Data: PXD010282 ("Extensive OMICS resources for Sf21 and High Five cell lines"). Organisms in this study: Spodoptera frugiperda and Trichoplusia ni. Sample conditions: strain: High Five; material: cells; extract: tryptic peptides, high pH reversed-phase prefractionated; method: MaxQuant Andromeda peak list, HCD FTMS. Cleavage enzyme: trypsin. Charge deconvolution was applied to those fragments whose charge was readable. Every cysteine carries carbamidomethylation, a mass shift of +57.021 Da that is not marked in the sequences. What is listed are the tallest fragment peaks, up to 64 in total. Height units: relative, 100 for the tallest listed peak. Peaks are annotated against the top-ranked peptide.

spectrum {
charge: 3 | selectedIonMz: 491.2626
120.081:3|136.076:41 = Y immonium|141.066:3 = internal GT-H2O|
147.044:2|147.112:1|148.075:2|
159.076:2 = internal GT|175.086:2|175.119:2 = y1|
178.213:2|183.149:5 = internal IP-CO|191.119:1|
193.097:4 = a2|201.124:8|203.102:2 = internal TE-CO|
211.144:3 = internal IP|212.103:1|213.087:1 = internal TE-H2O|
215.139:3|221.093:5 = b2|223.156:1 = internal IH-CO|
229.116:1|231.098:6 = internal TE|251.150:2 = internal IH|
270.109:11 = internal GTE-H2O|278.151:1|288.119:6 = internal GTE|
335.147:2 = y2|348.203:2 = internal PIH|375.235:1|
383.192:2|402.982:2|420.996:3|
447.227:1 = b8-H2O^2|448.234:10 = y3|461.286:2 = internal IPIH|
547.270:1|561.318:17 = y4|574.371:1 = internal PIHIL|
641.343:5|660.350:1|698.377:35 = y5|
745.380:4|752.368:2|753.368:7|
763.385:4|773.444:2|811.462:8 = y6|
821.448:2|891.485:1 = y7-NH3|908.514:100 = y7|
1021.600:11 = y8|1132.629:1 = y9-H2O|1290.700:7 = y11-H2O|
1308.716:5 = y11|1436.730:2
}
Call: YGTEIPIHILCR
Confidence: confident
Runners-up: n/a
Calculated monoisotopic mass: 1470.7653 Da
Precursor mass error: +0.4 ppm
Explained intensity: 82%
Cleavages seen: 10 of 11
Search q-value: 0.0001
Source protein: Proteasome subunit alpha type (LOC113498313, A0A7E5W0F4)
Position in protein: 105-116
Species: Trichoplusia ni
Observed mass: 1470.766 Da
Stretches of unproven order: T3-E4